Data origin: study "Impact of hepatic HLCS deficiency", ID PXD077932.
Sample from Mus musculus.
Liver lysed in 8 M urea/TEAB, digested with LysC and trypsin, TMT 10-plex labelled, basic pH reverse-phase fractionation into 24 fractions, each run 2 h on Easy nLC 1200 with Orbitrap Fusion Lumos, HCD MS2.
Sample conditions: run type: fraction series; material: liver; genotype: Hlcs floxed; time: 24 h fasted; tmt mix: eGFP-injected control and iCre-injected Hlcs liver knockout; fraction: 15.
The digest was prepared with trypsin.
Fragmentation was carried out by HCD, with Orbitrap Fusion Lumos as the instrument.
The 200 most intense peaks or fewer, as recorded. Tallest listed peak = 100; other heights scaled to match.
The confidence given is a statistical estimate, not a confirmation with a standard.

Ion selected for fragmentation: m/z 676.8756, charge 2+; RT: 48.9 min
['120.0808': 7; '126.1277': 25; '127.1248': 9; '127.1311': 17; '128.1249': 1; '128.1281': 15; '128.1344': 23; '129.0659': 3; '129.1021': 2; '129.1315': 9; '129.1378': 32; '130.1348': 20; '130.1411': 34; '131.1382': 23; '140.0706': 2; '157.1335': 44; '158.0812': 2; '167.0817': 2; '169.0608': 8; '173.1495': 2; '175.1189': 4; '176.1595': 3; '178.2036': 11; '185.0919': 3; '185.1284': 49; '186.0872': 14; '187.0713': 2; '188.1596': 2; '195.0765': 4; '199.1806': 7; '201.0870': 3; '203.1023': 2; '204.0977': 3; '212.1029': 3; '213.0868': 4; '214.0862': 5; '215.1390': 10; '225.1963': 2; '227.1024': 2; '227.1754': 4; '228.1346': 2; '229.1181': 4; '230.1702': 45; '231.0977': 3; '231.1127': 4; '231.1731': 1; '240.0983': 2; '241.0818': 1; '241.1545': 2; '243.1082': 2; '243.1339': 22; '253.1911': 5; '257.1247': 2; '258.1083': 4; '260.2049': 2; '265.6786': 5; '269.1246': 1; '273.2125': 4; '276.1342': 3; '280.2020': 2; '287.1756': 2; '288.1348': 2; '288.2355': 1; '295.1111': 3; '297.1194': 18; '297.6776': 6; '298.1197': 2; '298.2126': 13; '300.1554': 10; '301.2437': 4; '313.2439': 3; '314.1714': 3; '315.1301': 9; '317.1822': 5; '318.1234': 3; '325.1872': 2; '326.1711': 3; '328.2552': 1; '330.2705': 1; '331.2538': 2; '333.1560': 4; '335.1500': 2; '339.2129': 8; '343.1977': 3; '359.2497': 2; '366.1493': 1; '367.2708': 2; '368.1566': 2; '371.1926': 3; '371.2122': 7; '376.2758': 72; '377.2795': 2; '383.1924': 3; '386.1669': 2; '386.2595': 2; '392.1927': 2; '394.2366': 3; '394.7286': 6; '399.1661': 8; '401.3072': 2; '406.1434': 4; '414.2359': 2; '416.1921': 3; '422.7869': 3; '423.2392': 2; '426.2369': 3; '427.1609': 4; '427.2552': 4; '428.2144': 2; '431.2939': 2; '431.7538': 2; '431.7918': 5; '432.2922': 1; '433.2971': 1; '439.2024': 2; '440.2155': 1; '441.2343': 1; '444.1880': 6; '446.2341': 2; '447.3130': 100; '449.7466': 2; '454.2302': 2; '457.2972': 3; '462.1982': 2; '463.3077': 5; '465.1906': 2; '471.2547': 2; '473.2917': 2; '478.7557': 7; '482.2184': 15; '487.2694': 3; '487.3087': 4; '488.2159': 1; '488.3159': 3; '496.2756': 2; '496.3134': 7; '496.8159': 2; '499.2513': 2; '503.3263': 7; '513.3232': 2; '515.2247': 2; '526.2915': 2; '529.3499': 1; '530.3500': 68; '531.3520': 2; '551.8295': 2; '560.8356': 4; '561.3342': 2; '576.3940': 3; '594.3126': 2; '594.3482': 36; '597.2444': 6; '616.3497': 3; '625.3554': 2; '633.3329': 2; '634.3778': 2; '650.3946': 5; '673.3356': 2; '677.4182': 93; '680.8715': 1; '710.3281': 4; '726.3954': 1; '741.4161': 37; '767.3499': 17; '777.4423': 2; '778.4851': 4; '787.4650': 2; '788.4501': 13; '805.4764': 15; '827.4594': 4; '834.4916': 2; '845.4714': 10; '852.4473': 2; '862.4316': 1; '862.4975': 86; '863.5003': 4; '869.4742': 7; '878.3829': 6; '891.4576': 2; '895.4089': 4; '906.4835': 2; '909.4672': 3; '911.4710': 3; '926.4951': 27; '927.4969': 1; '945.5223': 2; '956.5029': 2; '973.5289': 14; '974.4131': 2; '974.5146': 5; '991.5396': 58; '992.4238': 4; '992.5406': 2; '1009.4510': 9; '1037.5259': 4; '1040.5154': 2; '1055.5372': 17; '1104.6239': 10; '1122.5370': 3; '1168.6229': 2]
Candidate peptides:
* ALIEGQFM(+15.99)AK(+229.16) (near certain, 99%)
Modifications: oxidation on M8 and a TMT 6/10/11-plex tag on K10
Formula: C58[13C]4H102N13[15N]O17S
Mass error: -0.5 ppm
Share of listed intensity explained: 66%
Cleavages seen: 8 of 9
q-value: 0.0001
From protein: Xylulose kinase (Xylb, Q3TNA1)
Organism: Mus musculus
Neutral mass: 1351.737 Da
Residues the ladder does not order: A1-L2
Fragment ions: 376.2758 [y1], 447.3130 [y2], 594.3482 [y3], 741.4161 [y4], 869.4742 [y5], 926.4951 [y6], 1055.5372 [y7], 1168.6229 [y8], 185.1284 [b2], 298.2126 [b3], 427.2552 [b4], 359.2497 [y1-NH3], 530.3500 [y3-CH4SO], 677.4182 [y4-CH4SO], 805.4764 [y5-CH4SO], 852.4473 [y5-NH3], 862.4975 [y6-CH4SO], 909.4672 [y6-NH3], 991.5396 [y7-CH4SO], 1037.5259 [y7-H2O], 1104.6239 [y8-CH4SO], 280.2020 [b3-H2O], 157.1335 [a2], 297.1194 [internal-EGQ-H2O], 300.1554 [internal-IEG], 315.1301 [internal-EGQ], 333.1560 [internal-GQF], 366.1493 [internal-FM(+15.99)A], 428.2144 [internal-IEGQ], 462.1982 [internal-EGQF], 120.0808 [Imm-F], 230.1702 [whole tag], 126.1277 [reporter ion], 127.1248 [reporter ion], 127.1311 [reporter ion], 128.1249 [reporter ion], 128.1281 [reporter ion], 128.1344 [reporter ion], 129.1315 [reporter ion], 129.1378 [reporter ion], 130.1348 [reporter ion], 130.1411 [reporter ion], 131.1382 [reporter ion], 231.1731 [whole tag 13C], 298.1197 [internal-EGQ-H2O 13C], 377.2795 [y1 13C], 531.3520 [y3-CH4SO 13C], 863.5003 [y6-CH4SO 13C], 927.4969 [y6 13C], 992.5406 [y7-CH4SO 13C]